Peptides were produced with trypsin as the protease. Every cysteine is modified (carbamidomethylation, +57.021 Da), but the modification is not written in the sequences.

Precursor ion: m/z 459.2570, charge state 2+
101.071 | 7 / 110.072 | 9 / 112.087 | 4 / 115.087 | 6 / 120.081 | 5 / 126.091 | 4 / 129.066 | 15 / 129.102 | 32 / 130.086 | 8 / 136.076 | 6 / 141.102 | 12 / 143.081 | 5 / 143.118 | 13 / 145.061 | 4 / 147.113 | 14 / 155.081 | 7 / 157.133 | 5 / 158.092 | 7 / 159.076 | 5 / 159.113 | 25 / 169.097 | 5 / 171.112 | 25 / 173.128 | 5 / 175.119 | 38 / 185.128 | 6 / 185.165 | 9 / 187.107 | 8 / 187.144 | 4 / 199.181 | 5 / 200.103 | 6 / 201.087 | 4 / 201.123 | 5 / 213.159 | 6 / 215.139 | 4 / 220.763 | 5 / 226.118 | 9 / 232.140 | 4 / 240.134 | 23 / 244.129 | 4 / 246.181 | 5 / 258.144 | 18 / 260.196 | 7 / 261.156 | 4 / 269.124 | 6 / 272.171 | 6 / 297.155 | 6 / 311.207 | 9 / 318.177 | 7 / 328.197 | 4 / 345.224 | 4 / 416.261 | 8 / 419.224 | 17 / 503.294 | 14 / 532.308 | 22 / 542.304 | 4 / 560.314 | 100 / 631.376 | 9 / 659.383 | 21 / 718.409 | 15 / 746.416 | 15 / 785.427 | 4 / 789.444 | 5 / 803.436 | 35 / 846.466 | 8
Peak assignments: y1 (147.113) | y2 (261.156) | y3 (318.177) | y4 (419.224) | y5 (532.308) | y6 (631.376) | y7 (718.409) | y8 (789.444) | y9 (846.466) | b2 (129.066) | b3 (200.103) | y1-H2O (129.102) | y1-NH3 (130.086) | y2-NH3 (244.129) | y5-NH3++ (258.144) | b4-H2O (269.124) | a2 (101.071)
Candidates, best first:
1. AGASVITGNK, 99%
Molecular formula: C38H68N12O14 | Cleavages seen: 9 of 9 | Observed mass: 916.499 Da